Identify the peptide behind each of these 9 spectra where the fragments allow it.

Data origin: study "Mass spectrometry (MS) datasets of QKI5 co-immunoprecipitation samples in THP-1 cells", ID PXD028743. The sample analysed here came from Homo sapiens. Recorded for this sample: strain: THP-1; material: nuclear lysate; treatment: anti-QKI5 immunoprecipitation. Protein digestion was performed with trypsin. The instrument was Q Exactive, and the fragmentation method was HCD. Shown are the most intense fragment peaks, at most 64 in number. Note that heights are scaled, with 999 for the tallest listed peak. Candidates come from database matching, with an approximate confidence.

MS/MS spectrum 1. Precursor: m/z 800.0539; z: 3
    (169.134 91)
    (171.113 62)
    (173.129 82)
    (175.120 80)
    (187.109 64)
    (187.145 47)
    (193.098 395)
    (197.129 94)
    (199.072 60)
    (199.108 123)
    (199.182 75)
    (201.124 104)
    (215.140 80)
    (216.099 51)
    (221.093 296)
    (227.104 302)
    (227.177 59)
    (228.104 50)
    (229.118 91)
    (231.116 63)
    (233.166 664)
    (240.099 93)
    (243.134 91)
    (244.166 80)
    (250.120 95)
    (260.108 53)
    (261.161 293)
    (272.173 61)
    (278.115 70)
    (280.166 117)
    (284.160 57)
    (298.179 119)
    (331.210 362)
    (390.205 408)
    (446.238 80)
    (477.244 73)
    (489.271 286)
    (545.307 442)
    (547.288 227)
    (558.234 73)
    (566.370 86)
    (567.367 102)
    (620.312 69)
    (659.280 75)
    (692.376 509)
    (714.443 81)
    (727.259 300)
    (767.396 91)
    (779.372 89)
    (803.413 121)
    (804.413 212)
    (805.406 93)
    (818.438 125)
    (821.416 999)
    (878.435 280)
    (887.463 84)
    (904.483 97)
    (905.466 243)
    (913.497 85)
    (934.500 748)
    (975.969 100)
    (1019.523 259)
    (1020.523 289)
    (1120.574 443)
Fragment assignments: 171.11 is internal AV | 201.12 is internal EV-CO | 215.14 is internal IE-CO | 229.12 is internal EV | 231.12 is internal VM | 233.17 is a2 | 243.13 is internal IE | 260.11 is internal MQ | 261.16 is b2 | 390.21 is b3 | 489.27 is b4 | 545.31 is y6 | 620.31 is b5 | 692.38 is y7 | 803.41 is y8-H2O | 804.41 is y8-H2O iso1 | 805.41 is b7 | 821.42 is y8 | 934.50 is y9 | 1120.57 is y10
Plausible peptides:
* FIEVMQGSEQQWIEFGGNAVK selected as M+1 - 0.80
* FIEVMQGSEQ[+0.9840]QWIEFGGNAVK - 0.05
Deamidation and a 13C precursor both add about 1 Da.
Observed mass: 2397.140 Da (M+1 peak)

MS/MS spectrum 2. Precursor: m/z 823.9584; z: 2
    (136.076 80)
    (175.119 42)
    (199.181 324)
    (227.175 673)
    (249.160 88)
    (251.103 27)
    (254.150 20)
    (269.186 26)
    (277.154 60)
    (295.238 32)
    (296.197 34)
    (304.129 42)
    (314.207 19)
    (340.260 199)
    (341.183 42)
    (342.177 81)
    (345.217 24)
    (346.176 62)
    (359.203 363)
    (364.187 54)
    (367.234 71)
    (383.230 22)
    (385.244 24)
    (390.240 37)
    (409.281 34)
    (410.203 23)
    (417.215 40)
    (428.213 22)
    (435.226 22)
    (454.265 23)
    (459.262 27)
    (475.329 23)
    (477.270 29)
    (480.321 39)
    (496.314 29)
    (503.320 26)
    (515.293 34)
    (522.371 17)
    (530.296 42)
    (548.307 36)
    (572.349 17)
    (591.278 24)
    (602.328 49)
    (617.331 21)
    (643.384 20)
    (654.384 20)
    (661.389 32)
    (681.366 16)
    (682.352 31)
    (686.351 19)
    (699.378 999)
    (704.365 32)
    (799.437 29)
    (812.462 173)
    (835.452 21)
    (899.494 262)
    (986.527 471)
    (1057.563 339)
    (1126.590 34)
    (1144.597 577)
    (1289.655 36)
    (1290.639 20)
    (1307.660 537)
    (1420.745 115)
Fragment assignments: -
Plausible peptides: unidentified
Observed mass: 1645.902 Da

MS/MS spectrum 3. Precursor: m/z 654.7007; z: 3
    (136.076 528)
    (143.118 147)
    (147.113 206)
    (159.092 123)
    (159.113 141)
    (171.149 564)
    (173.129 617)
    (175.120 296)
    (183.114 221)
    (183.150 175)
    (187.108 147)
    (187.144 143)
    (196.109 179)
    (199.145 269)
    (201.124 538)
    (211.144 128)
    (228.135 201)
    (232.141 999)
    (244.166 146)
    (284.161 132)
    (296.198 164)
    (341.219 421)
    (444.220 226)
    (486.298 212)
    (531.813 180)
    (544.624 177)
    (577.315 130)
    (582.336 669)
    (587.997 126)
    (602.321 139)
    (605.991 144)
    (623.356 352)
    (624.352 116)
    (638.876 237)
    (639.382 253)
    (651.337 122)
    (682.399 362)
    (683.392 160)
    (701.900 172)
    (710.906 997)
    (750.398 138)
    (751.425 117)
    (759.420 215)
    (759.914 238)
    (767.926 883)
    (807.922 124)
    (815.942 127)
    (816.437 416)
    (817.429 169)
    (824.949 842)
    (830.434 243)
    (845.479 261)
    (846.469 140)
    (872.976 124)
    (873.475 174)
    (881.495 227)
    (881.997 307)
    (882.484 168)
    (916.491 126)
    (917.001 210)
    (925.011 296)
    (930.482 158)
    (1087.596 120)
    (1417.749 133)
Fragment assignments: 173.13 is a2 | 175.12 is y1 | 183.11 is b2-H2O | 201.12 is b2 | 228.14 is internal LN | 232.14 is y2 | 296.20 is b3-H2O | 444.22 is y4 | 531.81 is y9 2+ | 582.34 is y10 2+ | 588.00 is y16 3+ | 638.88 is y11 2+ | 639.38 is y11 2+ iso1 | 682.40 is y12 2+ | 701.90 is y13-H2O 2+ | 710.91 is y13 2+ | 751.43 is b14-NH3 2+ | 759.42 is y14-NH3 2+ | 767.93 is y14 2+ | 815.94 is y15-H2O 2+ | 816.44 is y15-NH3 2+ | 824.95 is y15 2+ | 872.98 is y16-NH3 2+ | 873.48 is y16-NH3 2+ iso1 | 881.50 is y16 2+ | 882.00 is y16 2+ iso1 | 916.49 is y17-NH3 2+ | 925.01 is y17 2+
Plausible peptides:
* LSLNNGSITHLVIRPN[+0.9840]GR - 0.99
Formula: C84H144N28O26; Observed mass: 1961.080 Da

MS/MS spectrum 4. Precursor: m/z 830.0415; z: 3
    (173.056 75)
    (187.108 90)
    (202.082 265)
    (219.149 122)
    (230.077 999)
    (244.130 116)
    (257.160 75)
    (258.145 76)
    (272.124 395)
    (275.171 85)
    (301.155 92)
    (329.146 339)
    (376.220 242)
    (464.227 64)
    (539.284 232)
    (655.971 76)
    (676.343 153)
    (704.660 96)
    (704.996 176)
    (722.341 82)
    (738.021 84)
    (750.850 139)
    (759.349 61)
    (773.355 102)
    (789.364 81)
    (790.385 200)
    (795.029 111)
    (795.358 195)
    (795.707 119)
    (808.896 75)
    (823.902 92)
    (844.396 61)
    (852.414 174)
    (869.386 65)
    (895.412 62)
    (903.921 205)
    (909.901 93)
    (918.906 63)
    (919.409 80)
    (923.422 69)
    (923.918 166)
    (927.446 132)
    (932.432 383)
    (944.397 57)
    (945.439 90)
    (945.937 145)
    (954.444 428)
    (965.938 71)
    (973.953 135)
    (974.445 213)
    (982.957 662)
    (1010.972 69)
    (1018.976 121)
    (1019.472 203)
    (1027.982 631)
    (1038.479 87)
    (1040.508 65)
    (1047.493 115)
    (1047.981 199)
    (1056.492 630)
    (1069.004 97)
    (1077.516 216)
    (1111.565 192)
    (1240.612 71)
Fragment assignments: 257.16 is y2-H2O | 258.15 is y2-NH3 | 275.17 is y2 | 376.22 is y3 | 464.23 is y7 2+ | 539.28 is y4 | 676.34 is y5 | 773.36 is y6-NH3 | 790.39 is y6 | 919.41 is y15-NH3 2+ | 927.45 is y7 | 1111.57 is y9 | 1240.61 is y10
Plausible peptides:
* EGNVFSC[+57.0215]SVMHEALHNHYTQK - 0.90
Formula: C106H158N32O34S2; Observed mass: 2487.103 Da; Peptide ends: one end was not made by the enzyme

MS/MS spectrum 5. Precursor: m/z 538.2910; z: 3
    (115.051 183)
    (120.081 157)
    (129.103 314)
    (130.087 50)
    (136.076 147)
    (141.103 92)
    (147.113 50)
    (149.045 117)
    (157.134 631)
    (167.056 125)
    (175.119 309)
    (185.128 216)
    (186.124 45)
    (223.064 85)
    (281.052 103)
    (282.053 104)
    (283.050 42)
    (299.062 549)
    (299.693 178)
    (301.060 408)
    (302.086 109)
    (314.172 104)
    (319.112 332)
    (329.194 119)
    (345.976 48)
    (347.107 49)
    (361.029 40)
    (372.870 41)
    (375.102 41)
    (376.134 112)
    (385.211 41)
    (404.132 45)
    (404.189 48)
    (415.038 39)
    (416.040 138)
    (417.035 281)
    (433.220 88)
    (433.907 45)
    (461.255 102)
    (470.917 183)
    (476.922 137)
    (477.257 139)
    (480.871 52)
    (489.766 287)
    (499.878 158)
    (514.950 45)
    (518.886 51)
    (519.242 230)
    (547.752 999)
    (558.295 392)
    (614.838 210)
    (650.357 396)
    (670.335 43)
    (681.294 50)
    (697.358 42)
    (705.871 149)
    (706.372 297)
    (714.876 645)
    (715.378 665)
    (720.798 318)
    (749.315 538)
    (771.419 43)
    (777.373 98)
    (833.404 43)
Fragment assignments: 157.13 is a2 | 175.12 is y1 | 185.13 is b2 | 299.69 is y5 2+ | 314.17 is b3 | 329.19 is y3 | 385.21 is b4 | 433.91 is y11 3+ | 461.26 is y7 2+ | 476.92 is y12 3+ | 477.26 is y12 3+ iso1 | 489.77 is y8 2+ | 558.30 is y9 2+ | 614.84 is y10 2+ | 650.36 is y11 2+ | 705.87 is y12-H2O 2+ | 714.88 is y12 2+ | 715.38 is y12 2+ iso1 | 771.42 is y13 2+
Plausible peptides:
* AIEALHGH[+57.0215]ELRPGR - 0.55
* AIEALHGHE[+57.0215]LRPGR - 0.15
* anything else - 0.30
Too few site-determining ions to place the modification firmly.
Observed mass: 1611.851 Da

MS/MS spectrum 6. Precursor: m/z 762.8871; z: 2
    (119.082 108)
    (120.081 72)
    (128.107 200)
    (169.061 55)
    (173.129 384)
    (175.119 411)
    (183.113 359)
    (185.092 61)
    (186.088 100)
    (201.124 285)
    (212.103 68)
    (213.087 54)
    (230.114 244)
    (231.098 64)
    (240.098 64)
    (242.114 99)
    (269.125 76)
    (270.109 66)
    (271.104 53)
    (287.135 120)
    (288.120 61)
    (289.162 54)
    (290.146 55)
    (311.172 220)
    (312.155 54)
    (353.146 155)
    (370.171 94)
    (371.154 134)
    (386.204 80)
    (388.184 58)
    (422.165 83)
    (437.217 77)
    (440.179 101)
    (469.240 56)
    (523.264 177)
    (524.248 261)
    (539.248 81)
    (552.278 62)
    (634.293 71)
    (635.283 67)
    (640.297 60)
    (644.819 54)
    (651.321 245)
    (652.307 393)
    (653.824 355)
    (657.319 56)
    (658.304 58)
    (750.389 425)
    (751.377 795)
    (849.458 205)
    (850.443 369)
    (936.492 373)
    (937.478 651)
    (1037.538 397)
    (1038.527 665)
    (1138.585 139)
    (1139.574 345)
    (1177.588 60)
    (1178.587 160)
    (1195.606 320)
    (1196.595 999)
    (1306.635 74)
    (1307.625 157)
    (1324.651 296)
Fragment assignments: 120.08 is imm(F) | 173.13 is a2 | 175.12 is y1 | 183.11 is b2-H2O | 186.09 is internal QG | 201.12 is b2 | 212.10 is internal TQ-H2O | 230.11 is internal TQ | 269.13 is internal TQG-H2O | 287.14 is internal TQG | 290.15 is y2 | 311.17 is b3-H2O | 312.16 is b3-NH3 | 386.20 is b4 | 388.18 is internal TQGT | 437.22 is y3 | 469.24 is y8 2+ | 524.25 is y4 | 634.29 is y5-H2O | 635.28 is y5-NH3 | 652.31 is y5 | 653.82 is y12-H2O 2+ | 657.32 is b7-H2O | 658.30 is b7-NH3 | 751.38 is y6 | 850.44 is y7 | 937.48 is y8 | 1038.53 is y9 | 1139.57 is y10 | 1178.59 is y11-H2O | 1196.60 is y11 | 1306.64 is y12-H2O | 1307.63 is y12-NH3 | 1324.65 is y12
Plausible peptides:
* VTQGTTSVVQSFN[+0.9840]R - 0.95
Formula: C64H105N19O24; Observed mass: 1523.760 Da

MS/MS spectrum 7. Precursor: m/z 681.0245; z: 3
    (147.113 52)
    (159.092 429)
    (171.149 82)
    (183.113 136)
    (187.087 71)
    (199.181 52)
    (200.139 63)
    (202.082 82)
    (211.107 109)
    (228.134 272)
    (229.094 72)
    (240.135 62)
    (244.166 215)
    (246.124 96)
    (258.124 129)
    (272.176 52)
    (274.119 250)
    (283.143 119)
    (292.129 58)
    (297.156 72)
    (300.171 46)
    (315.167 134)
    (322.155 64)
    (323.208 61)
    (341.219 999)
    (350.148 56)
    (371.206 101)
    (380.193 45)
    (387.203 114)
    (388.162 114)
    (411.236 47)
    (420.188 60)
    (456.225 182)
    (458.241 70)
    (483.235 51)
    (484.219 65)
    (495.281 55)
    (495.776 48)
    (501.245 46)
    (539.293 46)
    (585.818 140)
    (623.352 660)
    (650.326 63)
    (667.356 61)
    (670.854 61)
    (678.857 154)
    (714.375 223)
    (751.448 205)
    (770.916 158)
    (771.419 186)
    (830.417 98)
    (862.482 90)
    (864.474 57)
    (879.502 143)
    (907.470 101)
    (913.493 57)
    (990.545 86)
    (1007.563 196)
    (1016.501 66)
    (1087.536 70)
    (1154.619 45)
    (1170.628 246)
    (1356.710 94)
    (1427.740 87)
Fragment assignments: 147.11 is y1 | 159.09 is imm(W) | 183.11 is b2-H2O | 240.14 is b3-H2O | 244.17 is y2 | 258.12 is internal AW | 283.14 is internal PGQ | 292.13 is internal YQ | 322.16 is internal WY-CO | 323.21 is y3-H2O | 341.22 is y3 | 350.15 is internal WY | 371.21 is internal LAW | 380.19 is internal PGQP | 411.24 is internal QKPG | 420.19 is internal YQQ | 495.78 is y9-NH3 2+ | 585.82 is y10 2+ | 623.35 is y6 | 678.86 is y11 2+ | 714.38 is y12 2+ | 751.45 is y7 | 770.92 is y13 2+ | 771.42 is y13 2+ iso1 | 862.48 is y8-NH3 | 879.50 is y8 | 990.55 is y9-NH3 | 1007.56 is y9 | 1170.63 is y10 | 1356.71 is y11 | 1427.74 is y12
Plausible peptides:
* SIGNELAWYQQKPGQPPK - 0.99
Formula: C93H141N25O27; Observed mass: 2040.052 Da; Peptide ends: one end was not made by the enzyme

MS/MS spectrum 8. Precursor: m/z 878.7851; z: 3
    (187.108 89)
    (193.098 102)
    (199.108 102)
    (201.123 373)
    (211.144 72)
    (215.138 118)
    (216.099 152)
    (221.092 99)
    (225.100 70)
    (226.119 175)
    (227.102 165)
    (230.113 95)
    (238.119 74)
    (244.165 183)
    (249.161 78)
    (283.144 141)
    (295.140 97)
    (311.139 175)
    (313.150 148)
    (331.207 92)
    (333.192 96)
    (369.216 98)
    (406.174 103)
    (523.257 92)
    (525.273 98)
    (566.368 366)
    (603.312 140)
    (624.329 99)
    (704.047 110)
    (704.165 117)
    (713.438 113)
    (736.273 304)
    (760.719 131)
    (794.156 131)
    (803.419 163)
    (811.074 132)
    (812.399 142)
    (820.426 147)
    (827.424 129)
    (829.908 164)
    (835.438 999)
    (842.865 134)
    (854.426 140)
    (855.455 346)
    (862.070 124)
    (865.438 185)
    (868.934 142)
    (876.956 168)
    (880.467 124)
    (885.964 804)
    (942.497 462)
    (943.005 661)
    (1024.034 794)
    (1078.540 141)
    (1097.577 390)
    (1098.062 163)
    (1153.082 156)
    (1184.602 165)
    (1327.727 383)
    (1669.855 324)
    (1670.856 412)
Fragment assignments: 226.12 is b3 | 295.14 is b4-H2O | 313.15 is b4 | 333.19 is y2 | 525.27 is internal FYIT | 812.40 is y7-H2O | 827.42 is y22 3+ | 835.44 is y15 2+ | 876.96 is y16-H2O 2+ | 885.96 is y16 2+ | 942.50 is y17 2+ | 943.01 is y17 2+ iso1 | 1024.03 is y18 2+ | 1078.54 is b21-H2O 2+ | 1097.58 is y9 | 1153.08 is y20-NH3 2+ | 1184.60 is y10 | 1669.86 is y15 | 1670.86 is y15 iso1
Plausible peptides:
* GPASQFYITPSTSLSPR[+14.0157]QSGPQWK - 0.35
* anything else - 0.65
Observed mass: 2633.333 Da

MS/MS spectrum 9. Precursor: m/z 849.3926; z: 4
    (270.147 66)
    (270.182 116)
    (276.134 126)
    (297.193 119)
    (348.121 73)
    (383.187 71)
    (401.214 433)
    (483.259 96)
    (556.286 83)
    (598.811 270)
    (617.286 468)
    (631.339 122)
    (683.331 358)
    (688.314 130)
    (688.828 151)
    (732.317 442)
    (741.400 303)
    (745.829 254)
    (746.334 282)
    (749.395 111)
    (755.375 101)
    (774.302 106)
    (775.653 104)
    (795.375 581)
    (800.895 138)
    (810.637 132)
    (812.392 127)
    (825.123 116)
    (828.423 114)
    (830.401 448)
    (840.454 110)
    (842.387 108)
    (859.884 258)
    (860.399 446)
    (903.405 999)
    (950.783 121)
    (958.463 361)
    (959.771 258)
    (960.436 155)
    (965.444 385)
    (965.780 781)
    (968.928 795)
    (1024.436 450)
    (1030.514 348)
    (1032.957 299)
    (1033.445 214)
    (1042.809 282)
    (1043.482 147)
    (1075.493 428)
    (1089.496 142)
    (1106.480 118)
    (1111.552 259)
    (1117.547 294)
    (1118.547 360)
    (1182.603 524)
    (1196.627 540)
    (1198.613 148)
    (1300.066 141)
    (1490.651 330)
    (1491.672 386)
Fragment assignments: 270.18 is b3 | 276.13 is internal FQ | 297.19 is internal PAK | 348.12 is internal MSE | 401.21 is y3 | 483.26 is b10-NH3 2+ | 556.29 is b11 2+ | 617.29 is y5 | 688.31 is y12 2+ | 732.32 is y6 | 745.83 is y13 2+ | 746.33 is y13 2+ iso1 | 795.38 is y14 2+ | 842.39 is y7-H2O | 859.88 is y15 2+ | 860.40 is y7 | 903.41 is y16 2+ | 965.44 is y26 3+ | 965.78 is y26 3+ iso1 | 968.93 is y17 2+ | 1024.44 is y18-NH3 2+ | 1030.51 is y9 | 1032.96 is y18 2+ | 1106.48 is y19 2+ | 1111.55 is b11 | 1117.55 is y10 | 1118.55 is y10 iso1 | 1182.60 is b12 | 1490.65 is y13
Plausible peptides:
* AVVTEPAKGEEAFQMSEVDEESGLKDSEPER selected as M+1 - 0.55
* AVVTEPAKGEEAFQ[+0.9840]MSEVDEESGLKDSEPER - 0.30
Deamidation and a 13C precursor both add about 1 Da.
Observed mass: 3393.541 Da (M+1 peak)